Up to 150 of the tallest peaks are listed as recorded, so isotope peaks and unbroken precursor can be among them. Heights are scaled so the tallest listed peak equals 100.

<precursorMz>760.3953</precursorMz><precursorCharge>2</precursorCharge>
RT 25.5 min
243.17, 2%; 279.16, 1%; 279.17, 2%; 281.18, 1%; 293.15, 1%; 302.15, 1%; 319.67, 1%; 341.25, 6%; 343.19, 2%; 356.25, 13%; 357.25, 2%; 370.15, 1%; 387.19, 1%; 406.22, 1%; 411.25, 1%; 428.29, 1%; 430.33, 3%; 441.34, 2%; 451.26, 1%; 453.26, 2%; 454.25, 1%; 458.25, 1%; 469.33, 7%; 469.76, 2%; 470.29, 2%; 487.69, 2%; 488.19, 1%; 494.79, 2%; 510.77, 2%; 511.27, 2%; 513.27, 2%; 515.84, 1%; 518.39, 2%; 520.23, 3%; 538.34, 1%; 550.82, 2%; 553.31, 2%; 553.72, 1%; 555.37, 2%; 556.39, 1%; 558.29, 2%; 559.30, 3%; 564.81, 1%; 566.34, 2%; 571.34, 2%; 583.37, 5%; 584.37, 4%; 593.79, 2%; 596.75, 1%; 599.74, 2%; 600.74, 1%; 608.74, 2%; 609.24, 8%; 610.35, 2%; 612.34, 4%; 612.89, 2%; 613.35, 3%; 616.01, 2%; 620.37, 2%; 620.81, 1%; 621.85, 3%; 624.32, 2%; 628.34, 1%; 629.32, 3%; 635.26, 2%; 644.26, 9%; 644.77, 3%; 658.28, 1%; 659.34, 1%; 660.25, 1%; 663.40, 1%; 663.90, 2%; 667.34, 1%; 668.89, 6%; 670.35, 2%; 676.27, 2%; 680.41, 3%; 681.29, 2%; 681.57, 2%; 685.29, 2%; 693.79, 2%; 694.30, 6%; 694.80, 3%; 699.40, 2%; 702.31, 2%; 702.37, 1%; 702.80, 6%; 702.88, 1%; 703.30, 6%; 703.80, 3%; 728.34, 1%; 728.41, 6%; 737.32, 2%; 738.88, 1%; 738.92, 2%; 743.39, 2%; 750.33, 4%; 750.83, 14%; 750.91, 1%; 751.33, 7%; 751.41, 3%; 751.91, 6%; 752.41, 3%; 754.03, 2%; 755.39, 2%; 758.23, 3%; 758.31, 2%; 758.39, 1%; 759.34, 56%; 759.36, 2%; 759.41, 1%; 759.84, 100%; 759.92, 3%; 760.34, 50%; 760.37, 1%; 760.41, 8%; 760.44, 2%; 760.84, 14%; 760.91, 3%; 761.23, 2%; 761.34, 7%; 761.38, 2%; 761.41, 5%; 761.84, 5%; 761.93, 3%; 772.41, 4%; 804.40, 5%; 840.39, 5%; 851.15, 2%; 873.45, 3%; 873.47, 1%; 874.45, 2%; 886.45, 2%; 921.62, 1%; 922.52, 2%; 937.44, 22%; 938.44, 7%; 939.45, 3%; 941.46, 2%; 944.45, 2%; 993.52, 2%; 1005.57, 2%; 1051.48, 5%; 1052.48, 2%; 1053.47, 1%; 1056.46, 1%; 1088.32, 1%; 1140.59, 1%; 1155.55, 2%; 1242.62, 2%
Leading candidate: IEILNPNKM[+15.9949]ATLM[+15.9949] (almost certain)
Modified residues: oxidation on M9 and oxidation on M13 | Theoretical neutral mass: 1518.7786 Da | Precursor mass error: -1.7 ppm | Explained intensity: 14% | Protein match: Lactoylglutathione lyase (GLO1, Q04760) | Species: Homo sapiens | Measured neutral mass: 1518.776 Da | Stretches of unproven order: I1-E2, N7-K8, M9-A10, L12-M13
Interpreted peaks:
y2: 279.17
y7: 840.39
y8: 937.44
y9: 1051.48
b2: 243.17
b3: 356.25
b4: 469.33
b5: 583.37
b6: 680.41
b8: 922.52
b10: 1140.59
b5-NH3: 566.34
b6-NH3: 663.40
a4: 441.34
a5: 555.37
parent-H2O++: 751.33
b3 isotope: 357.25
y8 isotope: 938.44
y9 isotope: 1052.48

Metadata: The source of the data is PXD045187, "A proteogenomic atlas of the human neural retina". The sample comes from Homo sapiens. The sample: material: neural retina; clinical group: healthy (no visual impairment). Enzyme: chymotrypsin. Spectra from timsTOF Pro 2. Fragment m/z values are accurate only to about 0.5.